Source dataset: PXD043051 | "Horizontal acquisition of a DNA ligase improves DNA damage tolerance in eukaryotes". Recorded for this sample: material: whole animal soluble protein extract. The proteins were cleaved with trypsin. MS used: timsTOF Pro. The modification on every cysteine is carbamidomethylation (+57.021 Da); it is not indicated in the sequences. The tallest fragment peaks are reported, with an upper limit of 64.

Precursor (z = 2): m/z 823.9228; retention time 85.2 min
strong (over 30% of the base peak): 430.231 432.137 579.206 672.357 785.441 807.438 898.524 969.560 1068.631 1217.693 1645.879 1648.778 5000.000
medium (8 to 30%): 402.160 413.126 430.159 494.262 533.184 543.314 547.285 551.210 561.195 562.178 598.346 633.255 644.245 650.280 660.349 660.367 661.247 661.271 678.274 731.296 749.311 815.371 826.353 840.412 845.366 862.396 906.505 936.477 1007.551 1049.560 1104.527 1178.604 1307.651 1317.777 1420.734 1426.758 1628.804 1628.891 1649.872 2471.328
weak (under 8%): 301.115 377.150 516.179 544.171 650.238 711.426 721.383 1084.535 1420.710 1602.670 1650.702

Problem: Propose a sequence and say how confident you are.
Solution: SDNDFVAILELPEGK
Conf.: 0.99

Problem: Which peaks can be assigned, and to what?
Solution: 969.560 -> y9; 785.441 -> y7; 430.231 -> y4; 1068.631 -> y10; 898.524 -> y8; 672.357 -> y6; 432.137 -> b4; 579.206 -> b5; 543.314 -> y5; 862.396 -> b8; 678.274 -> b6; 749.311 -> b7; 551.210 -> a5; 562.178 -> b5-17; 731.296 -> b7-18; 650.280 -> a6; 1104.527 -> b10; 561.195 -> b5-18; 845.366 -> b8-17; 661.247 -> b6-17; 1426.758 -> y13-18

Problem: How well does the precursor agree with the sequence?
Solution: Compared with the calculated m/z (823.9172), the error amounts to +6.8 ppm.

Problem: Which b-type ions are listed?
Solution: b4, b5, b6, b7, b8 and b10.